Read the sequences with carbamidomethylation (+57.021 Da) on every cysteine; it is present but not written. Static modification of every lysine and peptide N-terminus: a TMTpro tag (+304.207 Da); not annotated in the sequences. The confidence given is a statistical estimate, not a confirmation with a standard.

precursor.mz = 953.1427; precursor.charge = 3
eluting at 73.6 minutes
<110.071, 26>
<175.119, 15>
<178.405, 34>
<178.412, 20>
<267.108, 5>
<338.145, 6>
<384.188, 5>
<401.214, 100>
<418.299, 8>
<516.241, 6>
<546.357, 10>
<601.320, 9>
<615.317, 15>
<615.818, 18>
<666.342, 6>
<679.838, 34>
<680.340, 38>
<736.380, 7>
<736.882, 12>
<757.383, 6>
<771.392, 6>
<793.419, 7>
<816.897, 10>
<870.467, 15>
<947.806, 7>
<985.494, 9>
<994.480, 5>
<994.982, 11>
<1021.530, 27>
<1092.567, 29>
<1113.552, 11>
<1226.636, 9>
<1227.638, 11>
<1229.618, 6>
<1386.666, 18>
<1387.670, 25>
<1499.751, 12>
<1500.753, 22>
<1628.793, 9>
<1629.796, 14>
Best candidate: LQCSLDAHEICLQDIQLDPER
Confidence: 99%
Molecular formula: C114[13C]7H198N32[15N]2O41S2
Intensity explained: 84%
Cleavages seen: 16 of 20
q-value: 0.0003
Residues the ladder does not order: C3-S4, L5-D6, Q16-L17, P19-E20
Fragment annotation: y1 = 175.119, y3 = 401.214, y4 = 516.241, y6 = 757.383, y7 = 870.467, y8 = 985.494, y9 = 1113.552, y10 = 1226.636, y11 = 1386.666, y12 = 1499.751, y13 = 1628.793, b1 = 418.299, b2 = 546.357, b4 = 793.419, b6 = 1021.530, b7 = 1092.567, b8 = 1229.618, b8(2+) = 615.317, b9(2+) = 679.838, b10(2+) = 736.380, b14(2+) = 994.480, y3-17 = 384.188, int. HE = 267.108, int. AHE = 338.145, immonium H = 110.071, b8(2+) M+1 = 615.818, b9(2+) M+1 = 680.340, b14(2+) M+1 = 994.982, y10 M+1 = 1227.638, y11 M+1 = 1387.670, y12 M+1 = 1500.753, y13 M+1 = 1629.796

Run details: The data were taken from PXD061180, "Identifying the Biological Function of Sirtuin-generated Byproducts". The sample derives from Homo sapiens. Sample conditions: strain: HCT116; material: cell lysate; extract: soluble fraction after 48-58 °C heat gradient; multiplexed treatments: water control, O-acetyl-ADP-ribose, ADP-ribose, nicotinamide, NAD, AMP (1 mM each). The proteins underwent trypsin digestion. Mass spectrometer: Orbitrap Fusion Lumos. Fragmentation method: HCD.